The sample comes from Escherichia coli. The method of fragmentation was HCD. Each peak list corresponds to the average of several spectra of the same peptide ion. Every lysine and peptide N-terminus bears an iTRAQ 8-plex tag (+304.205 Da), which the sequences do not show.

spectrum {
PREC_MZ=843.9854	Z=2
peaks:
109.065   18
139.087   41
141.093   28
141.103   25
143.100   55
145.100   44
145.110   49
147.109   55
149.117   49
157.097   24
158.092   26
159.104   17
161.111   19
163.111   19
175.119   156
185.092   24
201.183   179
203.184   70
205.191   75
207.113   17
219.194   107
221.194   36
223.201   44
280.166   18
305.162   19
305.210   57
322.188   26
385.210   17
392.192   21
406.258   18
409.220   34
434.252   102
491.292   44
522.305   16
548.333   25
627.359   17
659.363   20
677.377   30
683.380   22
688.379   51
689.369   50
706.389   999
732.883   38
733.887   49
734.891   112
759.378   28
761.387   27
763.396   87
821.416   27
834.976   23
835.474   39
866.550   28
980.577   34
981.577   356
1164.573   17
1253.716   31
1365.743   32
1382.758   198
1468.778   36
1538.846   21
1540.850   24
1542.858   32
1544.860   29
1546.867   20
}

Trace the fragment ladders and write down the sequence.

The uncharged mass of the precursor at m/z 843.9854 (2+) is 1685.956 Da.

y series (read from the C-terminus; start 19.018, water plus a proton):
y1 175.119: +156.101 = R
y2 322.188: +147.069 = F
y3 409.220: +87.032 = S
y4 522.305: +113.085 = L/I
y6 706.389: +184.084 = a gap that could be P + S
y7 821.416: +115.027 = D
y8 1253.716: +432.300 = K(+304.21)
From the last y ion up to MH+: 433.25 = E with the terminal +304.21

Stepping through the b ions from the N-terminus, beginning from a proton (1.007):
b1 434.252: +433.245 = E with the terminal +304.21
b2 866.550: +432.298 = K(+304.21)
b3 981.577: +115.027 = D

Putting the steps together: EKD[184.084 Da]LSFR. This is not a full sequence. Any L could be I.

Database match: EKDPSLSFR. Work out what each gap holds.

PS accounts for the 184.084 gap (calc. 184.085).
Peptide mass: 1685.956 Da (calculated).

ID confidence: near certain
Peak assignments: 157.10: internal PS-28; 158.09: y1-17; 175.12: y1; 185.09: internal PS; 305.21: cleaved tag; 322.19: y2; 385.21: internal PSLS; 392.19: y3-17; 406.26: a1; 409.22: y3; 434.25: b1; 522.31: y4; 548.33: internal KD; 627.36: y8(2+); 683.38: b7(2+); 688.38: y6-18; 689.37: y6-17; 706.39: y6; 821.42: y7; 834.98: precursor-18(2+); 835.47: precursor-17(2+); 866.55: b2; 981.58: b3; 1253.72: y8